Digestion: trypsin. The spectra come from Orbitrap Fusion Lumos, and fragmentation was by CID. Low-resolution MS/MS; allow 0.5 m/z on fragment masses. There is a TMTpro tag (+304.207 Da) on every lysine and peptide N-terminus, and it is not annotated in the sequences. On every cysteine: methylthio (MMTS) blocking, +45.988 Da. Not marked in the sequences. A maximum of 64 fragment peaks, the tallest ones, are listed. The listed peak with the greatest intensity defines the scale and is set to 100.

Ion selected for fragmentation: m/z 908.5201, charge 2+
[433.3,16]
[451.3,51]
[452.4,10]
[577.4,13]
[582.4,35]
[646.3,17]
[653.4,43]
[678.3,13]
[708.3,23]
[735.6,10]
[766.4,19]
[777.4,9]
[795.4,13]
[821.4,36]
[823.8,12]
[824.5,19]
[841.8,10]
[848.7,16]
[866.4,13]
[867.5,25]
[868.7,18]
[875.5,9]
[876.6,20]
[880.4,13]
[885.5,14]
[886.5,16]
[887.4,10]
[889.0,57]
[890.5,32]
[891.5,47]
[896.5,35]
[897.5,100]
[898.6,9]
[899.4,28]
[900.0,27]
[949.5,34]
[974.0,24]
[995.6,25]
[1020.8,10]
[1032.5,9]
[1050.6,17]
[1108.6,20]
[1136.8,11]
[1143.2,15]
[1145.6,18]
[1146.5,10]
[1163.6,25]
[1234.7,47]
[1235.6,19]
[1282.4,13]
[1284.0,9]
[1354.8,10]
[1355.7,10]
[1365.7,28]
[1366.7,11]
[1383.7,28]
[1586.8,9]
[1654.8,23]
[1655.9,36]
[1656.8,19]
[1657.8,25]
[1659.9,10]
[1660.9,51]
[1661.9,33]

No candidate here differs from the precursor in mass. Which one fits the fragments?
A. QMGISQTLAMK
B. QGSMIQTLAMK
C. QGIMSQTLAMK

QGSMIQTLAMK, candidate B.

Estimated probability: 99%
Fragment matches: {"b1 or y1-H2O": 433.3, "y1": 451.3, "y1 isotope": 452.4, "b3": 577.4, "y2": 582.4, "y3": 653.4, "b4": 708.3, "y4": 766.4, "b5": 821.4, "y5": 867.5, "parent-H2O++": 899.4, "b6": 949.5, "y6": 995.6, "b7-H2O": 1032.5, "b7": 1050.6, "y7": 1108.6, "b8-H2O": 1145.6, "b8-H2O isotope": 1146.5, "b8": 1163.6, "b9": 1234.7, "b9 isotope": 1235.6, "b10": 1365.7, "y10": 1383.7}